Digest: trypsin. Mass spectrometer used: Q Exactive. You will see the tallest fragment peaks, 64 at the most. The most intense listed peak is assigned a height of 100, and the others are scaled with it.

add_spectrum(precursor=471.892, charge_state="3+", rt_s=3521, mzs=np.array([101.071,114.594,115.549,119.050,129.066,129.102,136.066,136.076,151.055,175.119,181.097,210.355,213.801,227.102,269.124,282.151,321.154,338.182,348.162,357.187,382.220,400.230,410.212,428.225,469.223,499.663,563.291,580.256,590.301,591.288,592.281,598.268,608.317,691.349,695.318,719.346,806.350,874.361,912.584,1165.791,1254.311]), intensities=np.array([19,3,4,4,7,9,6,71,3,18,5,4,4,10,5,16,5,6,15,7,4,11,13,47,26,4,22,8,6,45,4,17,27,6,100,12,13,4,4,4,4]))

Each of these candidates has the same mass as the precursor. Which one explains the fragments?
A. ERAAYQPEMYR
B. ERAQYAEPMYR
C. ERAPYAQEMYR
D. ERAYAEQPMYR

Candidate A, ERAAYQPEMYR.

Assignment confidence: confident
Marked peaks:
| m/z | ion |
|---|---|
| 101.071 | Imm-Q |
| 136.076 | Imm-Y |
| 175.119 | y1 |
| 227.102 | internal-PE |
| 269.124 | b2-NH3 |
| 321.154 | y2-NH3 |
| 338.182 | y2 |
| 348.162 | y5(2+) |
| 357.187 | b3 |
| 400.230 | a4 |
| 410.212 | b4-H2O |
| 428.225 | b4 |
| 469.223 | y3 |
| 563.291 | a5 |
| 580.256 | y4-H2O |
| 591.288 | b5 |
| 598.268 | y4 |
| 691.349 | a6 |
| 695.318 | y5 |
| 719.346 | b6 |
| 806.350 | y6-NH3 |